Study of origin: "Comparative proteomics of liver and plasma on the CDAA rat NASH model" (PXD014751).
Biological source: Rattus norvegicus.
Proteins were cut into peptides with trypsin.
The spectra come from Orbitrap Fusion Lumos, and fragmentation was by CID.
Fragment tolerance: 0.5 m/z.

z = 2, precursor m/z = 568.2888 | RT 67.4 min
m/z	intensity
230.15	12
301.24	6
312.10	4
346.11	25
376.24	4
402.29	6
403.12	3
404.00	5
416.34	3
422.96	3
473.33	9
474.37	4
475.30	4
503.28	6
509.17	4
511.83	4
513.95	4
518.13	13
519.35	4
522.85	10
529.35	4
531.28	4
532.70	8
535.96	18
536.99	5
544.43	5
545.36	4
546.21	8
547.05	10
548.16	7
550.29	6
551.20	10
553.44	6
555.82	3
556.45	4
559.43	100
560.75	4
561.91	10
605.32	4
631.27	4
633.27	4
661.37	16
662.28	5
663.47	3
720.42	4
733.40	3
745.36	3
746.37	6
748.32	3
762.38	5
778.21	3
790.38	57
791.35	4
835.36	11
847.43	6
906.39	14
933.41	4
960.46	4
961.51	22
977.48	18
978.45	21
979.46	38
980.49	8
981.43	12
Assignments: 346.11 y3 +GNR; 748.32 y6 +C[Carbamidomethyl]LE; 835.36 y7 +S; 301.24 b1 +[TMT6plex]-A; 661.37 b4 +SC[Carbamidomethyl]L; 790.38 b5 +E; 847.43 b6 +G; 961.51 b7 +N; 762.38 a5; 933.41 a7; 559.43 parent-H2O++; 662.28 b4 isotope; 791.35 b5 isotope
Suggested sequence: [TMT6plex]-ASC[Carbamidomethyl]LEGNR
P(correct): 0.99
Modified residues: a TMT 6/10/11-plex tag on the N-terminus and carbamidomethylation on C3; Monoisotopic mass: 1134.5654 Da; Bond coverage: 6 of 7; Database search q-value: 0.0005; Measured neutral mass: 1134.563 Da; Termini: one end was not made by the enzyme